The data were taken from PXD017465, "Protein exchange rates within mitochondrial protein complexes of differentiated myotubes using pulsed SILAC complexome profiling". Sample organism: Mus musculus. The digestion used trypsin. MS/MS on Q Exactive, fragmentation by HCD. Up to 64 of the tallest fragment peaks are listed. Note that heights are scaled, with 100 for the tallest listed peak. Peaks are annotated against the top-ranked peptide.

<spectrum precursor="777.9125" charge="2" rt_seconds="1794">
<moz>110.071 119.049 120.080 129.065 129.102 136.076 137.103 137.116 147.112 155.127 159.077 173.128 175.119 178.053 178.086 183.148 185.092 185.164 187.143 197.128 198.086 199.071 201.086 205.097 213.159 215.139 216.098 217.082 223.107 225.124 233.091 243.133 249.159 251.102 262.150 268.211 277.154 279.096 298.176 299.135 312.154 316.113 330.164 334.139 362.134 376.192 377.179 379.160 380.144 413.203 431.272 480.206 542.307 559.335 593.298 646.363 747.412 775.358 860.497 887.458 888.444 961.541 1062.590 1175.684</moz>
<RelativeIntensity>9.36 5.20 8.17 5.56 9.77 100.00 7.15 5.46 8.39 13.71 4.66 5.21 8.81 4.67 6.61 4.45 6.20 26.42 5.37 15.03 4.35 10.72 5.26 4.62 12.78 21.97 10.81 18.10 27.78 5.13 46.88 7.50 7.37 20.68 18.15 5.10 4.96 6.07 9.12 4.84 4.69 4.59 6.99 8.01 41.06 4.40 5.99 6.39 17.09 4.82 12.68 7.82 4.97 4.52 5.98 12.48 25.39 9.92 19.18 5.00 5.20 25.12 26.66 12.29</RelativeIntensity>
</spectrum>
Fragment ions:
136.076  Imm-Y
233.091  b2-H2O
362.134  b3-H2O
223.107  a2
1062.590  y9
747.412  y6
961.541  y8
215.139  internal LT
251.102  b2
860.497  y7
217.082  internal SE
380.144  b3
197.128  internal LT-H2O
155.127  y1
431.272  y3
646.363  y5
1175.684  y10
216.098  internal SQ
199.071  internal SE-H2O
480.206  internal TSQY
243.133  internal EL
249.159  internal YI-CO
330.164  internal SEL
379.160  internal SQY
137.116  y1-H2O
187.143  internal LT-CO
225.124  internal EL-H2O
268.211  y2
542.307  y4-NH3
277.154  internal YI
312.154  internal SEL-H2O
559.335  y4
198.086  internal SQ-H2O
Proposed peptide: YSELTTLTSQYIK(+8.01)
Chance of being right: 0.99
PTMs: a heavy SILAC label on K13
Formula: C64[13C]6H111N13[15N]2O24
Precursor mass error: +2.3 ppm
Matched intensity: 70%
Species: Mus musculus